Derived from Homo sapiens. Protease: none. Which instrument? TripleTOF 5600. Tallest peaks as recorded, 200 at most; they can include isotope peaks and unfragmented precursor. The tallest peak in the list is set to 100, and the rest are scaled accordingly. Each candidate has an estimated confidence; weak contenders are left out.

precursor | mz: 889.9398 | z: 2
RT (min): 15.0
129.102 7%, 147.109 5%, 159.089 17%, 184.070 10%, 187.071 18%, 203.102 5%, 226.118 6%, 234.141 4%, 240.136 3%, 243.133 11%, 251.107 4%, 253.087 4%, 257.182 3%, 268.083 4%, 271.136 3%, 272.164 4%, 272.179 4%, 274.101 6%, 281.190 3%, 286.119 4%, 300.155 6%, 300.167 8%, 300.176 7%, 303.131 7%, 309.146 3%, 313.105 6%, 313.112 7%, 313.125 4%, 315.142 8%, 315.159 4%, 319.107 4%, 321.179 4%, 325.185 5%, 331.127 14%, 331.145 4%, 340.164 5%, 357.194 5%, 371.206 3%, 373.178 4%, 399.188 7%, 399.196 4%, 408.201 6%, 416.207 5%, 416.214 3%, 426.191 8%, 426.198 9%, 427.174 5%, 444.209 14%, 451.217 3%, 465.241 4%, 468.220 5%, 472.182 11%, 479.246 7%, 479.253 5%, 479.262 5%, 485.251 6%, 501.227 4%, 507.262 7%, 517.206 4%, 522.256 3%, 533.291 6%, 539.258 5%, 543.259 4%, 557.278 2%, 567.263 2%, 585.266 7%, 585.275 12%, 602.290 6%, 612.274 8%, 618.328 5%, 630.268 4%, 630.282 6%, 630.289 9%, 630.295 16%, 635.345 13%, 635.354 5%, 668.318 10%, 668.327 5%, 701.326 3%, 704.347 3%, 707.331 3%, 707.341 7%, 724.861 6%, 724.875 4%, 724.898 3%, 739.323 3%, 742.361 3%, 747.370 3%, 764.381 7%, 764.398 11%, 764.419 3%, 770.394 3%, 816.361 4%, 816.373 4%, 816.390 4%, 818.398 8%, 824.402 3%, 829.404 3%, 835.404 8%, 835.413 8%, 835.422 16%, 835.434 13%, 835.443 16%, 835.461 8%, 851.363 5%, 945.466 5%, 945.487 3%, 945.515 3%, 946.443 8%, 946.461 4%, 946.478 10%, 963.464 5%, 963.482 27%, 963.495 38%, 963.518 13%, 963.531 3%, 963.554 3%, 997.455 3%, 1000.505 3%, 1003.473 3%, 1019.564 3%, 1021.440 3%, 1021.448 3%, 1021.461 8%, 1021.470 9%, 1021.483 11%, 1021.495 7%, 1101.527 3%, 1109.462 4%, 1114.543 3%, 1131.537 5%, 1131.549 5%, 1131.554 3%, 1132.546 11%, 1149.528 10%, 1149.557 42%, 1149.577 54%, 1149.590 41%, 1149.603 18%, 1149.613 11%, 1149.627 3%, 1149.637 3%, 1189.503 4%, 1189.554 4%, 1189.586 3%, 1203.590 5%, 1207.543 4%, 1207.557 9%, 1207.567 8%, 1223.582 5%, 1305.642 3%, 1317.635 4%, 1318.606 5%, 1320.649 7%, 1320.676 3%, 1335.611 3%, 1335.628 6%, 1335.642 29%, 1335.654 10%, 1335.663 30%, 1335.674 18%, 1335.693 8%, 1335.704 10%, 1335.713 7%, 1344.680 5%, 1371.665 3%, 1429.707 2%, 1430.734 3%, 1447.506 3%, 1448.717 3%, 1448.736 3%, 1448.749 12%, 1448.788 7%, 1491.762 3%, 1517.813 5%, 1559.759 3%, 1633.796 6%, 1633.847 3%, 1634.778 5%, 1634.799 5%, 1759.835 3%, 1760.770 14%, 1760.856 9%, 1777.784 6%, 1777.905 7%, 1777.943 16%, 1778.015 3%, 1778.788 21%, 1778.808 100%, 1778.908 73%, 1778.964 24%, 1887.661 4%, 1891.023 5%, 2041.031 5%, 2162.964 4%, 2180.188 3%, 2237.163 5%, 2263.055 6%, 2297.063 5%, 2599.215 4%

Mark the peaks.
147.109 -> y1 +K | 234.141 -> y2 +S | 321.179 -> y3 +S | 408.201 -> y4 +S | 479.246 -> y5 +A | 635.345 -> y6 +R | 764.398 -> y7 +E | 835.422 -> y8 +A | 963.482 -> y9 +Q | 1149.557 -> y10 +W | 1335.642 -> y11 +W | 668.318 -> y11^2 | 1448.749 -> y12 +L | 724.861 -> y12^2 | 1634.778 -> y14 +GE | 331.127 -> b4 | 444.209 -> b5 +L | 630.289 -> b6 +W | 816.361 -> b7 +W | 1371.665 -> b12 | 129.102 -> y1-H2O | 618.328 -> y6-NH3 | 747.370 -> y7-NH3 | 818.398 -> y8-NH3 | 945.466 -> y9-H2O | 946.443 -> y9-NH3 | 1131.549 -> y10-H2O | 1132.546 -> y10-NH3 | 1317.635 -> y11-H2O | 1318.606 -> y11-NH3 | 1430.734 -> y12-H2O | 1559.759 -> y13-H2O | 184.070 -> b3-H2O | 313.112 -> b4-H2O | 426.198 -> b5-H2O | 612.274 -> b6-H2O | 997.455 -> b9-H2O | 303.131 -> a4 | 416.214 -> a5 | 602.290 -> a6 | 274.101 -> int. SGE | 300.155 -> int. GEL | 485.251 -> int. QAER | 501.227 -> int. WWQ | 159.089 -> imm(W)

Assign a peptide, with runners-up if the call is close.
GSGELWWQAERASSSK - 99%

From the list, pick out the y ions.
y1, y2, y3, y4, y5, y6, y7, y8, y9, y10, y11, y12 and y14.

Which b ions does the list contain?
b4, b5, b6, b7 and b12.

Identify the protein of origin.
T-cell surface glycoprotein CD4 (CD4, P01730), residues 234 to 249.

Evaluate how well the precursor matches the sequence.
Taking 889.9265 as the calculated m/z, the error equals +15.0 ppm.